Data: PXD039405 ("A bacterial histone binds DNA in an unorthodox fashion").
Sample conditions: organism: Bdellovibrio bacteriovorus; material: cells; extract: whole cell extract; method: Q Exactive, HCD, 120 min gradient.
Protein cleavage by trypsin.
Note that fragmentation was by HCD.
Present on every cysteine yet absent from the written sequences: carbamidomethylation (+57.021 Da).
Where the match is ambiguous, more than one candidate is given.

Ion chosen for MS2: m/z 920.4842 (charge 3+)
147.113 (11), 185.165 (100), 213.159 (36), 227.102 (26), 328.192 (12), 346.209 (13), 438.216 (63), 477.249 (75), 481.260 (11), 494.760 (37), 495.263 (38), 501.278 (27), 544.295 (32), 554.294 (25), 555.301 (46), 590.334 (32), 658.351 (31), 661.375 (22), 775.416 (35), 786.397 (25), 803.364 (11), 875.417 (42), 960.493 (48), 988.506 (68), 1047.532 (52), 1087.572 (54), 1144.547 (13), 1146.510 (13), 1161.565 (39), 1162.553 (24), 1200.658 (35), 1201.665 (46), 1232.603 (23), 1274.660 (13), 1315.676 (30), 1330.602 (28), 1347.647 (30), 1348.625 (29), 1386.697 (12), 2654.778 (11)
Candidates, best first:
1. VIPEAPHETLIVLDANSGQNALMQAK [high, 99%]
Modified residues: none
Formula: C120H199N33O39S
Calculated monoisotopic mass: 2758.4324 Da
Mass error: -0.6 ppm
Explained intensity: 57%
Bond coverage: 14 of 25
Measured neutral mass: 2758.431 Da
Peak annotations: 147.113 -> y1 | 185.165 -> a2 | 213.159 -> b2 | 227.102 -> int. PE | 346.209 -> y3 | 477.249 -> y4 | 544.295 -> b10^2 | 590.334 -> y5 | 661.375 -> y6 | 775.416 -> y7 | 960.493 -> y9 | 1047.532 -> y10 | 1087.572 -> b10 | 1144.547 -> y11-NH3 | 1161.565 -> y11 | 1200.658 -> b11 | 1201.665 -> b11 isotope | 1232.603 -> y12 | 1330.602 -> y13-NH3 | 1347.647 -> y13